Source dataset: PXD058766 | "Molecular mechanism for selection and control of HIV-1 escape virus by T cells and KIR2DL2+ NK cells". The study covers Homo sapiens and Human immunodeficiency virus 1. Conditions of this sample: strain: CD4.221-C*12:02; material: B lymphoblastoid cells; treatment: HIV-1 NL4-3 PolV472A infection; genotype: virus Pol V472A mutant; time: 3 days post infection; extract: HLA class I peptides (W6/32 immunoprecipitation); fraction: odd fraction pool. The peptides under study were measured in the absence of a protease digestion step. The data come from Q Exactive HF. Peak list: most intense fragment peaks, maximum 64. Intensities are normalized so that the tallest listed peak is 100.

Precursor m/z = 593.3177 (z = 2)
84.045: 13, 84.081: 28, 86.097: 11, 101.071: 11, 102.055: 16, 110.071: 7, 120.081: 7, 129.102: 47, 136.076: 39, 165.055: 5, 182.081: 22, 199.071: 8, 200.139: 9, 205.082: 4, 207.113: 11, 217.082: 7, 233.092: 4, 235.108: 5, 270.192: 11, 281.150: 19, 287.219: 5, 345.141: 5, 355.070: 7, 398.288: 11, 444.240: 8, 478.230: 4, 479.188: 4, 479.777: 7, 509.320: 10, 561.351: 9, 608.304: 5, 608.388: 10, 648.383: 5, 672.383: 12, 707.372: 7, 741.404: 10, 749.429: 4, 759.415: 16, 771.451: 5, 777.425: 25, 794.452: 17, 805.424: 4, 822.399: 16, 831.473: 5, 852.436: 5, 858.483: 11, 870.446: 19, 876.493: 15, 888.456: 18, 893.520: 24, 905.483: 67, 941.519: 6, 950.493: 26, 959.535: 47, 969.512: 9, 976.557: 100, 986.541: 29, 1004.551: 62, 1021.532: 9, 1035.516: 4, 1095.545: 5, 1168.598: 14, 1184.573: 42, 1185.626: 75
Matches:
1) RIKYSEQVY [0.99]
Explained intensity: 56%
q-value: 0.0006
Source protein: Serine/threonine-protein phosphatase 2B catalytic subunit gamma isoform (PPP3CC, P48454)
Organism: Homo sapiens
Precursor neutral mass: 1184.621 Da
Peak labels:
182.081 → y1
281.150 → y2
270.192 → b2
398.288 → b3
561.351 → b4
648.383 → b5
777.425 → b6
905.483 → b7
1004.551 → b8
759.415 → b6-H2O
888.456 → b7-NH3
444.240 → b7-H2O++
986.541 → b8-H2O
749.429 → a6
976.557 → a8
1185.626 → prec
345.141 → int(SEQ)
84.045 → imm(E-H2O)
84.081 → imm(K-NH3)
86.097 → imm(L/I)
101.071 → imm(Q)
102.055 → imm(E)
136.076 → imm(Y)
Probably mixed in: YAKDVKFGADA (2+), giving y2 205.082, b2 235.108, b4 478.230, y6 608.304, y7 707.372, y8 822.399, y9 950.493, y10 1021.532, b10 1095.545